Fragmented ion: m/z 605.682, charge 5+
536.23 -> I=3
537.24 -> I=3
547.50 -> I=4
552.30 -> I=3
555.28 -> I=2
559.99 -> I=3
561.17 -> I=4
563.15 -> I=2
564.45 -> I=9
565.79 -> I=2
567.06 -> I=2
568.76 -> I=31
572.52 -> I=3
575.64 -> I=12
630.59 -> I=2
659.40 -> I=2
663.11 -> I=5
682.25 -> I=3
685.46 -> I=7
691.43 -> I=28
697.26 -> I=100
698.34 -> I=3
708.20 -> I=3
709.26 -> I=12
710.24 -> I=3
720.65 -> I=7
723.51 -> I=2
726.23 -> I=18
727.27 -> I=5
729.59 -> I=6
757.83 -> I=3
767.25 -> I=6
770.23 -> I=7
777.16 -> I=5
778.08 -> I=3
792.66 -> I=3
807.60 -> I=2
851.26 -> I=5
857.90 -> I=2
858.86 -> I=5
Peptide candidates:
1. KDFDVLVDHAMKDAC[Carbamidomethyl]GATNPIQPTHDE (fairly high)
Calculated monoisotopic mass: 3023.3753 Da; Backbone bonds with an ion: 2 of 26; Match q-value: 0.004; Source protein: Alcohol dehydrogenase 4 (adh4, Q09669); Location: 387-413; Species: Schizosaccharomyces pombe
Peak labels:
ion	m/z
b19+++	697.26
y6-NH3+	709.26
y6-NH3+ 13C	710.24
y6+	726.23
y6+ 13C	727.27

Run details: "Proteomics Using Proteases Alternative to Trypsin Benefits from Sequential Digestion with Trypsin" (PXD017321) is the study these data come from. Derived from Schizosaccharomyces pombe OY26. Experimental condition: strain: oy26; material: whole cell lysate; extract: in-gel digest with GluC. Enzymatic digestion was performed using Glu-C. MS/MS on LTQ Orbitrap Elite, fragmentation by CID. The fragment scans are low resolution (about ±0.5 m/z).